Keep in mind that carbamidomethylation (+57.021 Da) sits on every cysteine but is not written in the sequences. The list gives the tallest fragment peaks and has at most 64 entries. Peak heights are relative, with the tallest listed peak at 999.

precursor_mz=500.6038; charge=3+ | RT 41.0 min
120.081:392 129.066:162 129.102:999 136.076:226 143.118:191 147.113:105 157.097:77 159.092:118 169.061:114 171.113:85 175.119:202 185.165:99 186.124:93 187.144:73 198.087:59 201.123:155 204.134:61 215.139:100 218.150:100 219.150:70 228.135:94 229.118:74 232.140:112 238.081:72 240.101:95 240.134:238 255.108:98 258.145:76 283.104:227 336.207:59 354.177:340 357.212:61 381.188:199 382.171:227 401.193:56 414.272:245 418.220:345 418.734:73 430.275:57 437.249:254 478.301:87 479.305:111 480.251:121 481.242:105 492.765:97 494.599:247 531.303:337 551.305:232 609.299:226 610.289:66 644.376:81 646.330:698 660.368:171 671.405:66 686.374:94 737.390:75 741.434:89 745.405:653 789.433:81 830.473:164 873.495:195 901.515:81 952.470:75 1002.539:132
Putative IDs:
- QGGGVVEKVDIWGR (0.99)
PTMs: none
Error: +0.2 ppm
Share of listed intensity explained: 65%
Cleavages seen: 10 of 13
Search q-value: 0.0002
Taxon: Frankia alni
Measured neutral mass: 1498.790 Da
Residues whose order the peaks leave open: G2-V5
Peak labels: int GV-CO at 129.102 | int GV at 157.097 | immonium W at 159.092 | b2-NH3 at 169.061 | y1 at 175.119 | int VE-CO at 201.123 | int VE at 229.118 | y2 at 232.140 | int EK-H2O at 240.134 | int EK at 258.145 | b4-NH3 at 283.104 | int VEK at 357.212 | b5-H2O at 381.188 | b5-NH3 at 382.171 | y3-NH3 at 401.193 | y3 at 418.220 | b9-H2O^2 at 418.734 | y7^2 at 437.249 | b6-H2O at 480.251 | b6-NH3 at 481.242 | y8-H2O^2 at 492.765 | parent-H2O^3 at 494.599 | y4 at 531.303 | y9^2 at 551.305 | b7-H2O at 609.299 | b7-NH3 at 610.289 | y5 at 646.330 | y13^2 at 686.374 | b8-H2O at 737.390 | y6 at 745.405 | y7 at 873.495 | b10-NH3 at 952.470 | y8 at 1002.539

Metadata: Biological source: Frankia alni. Pellets lysed in LDS buffer with bead-beating, short SDS-PAGE, single-band in-gel reduction, iodoacetamide alkylation and trypsin digestion. NanoLC C18 60 min gradient on a Q Exactive HF, Top20 data-dependent acquisition, spectral counting. Conditions of this sample: strain: ACN14a. The enzyme used for digestion was trypsin. Data were collected on Q Exactive HF.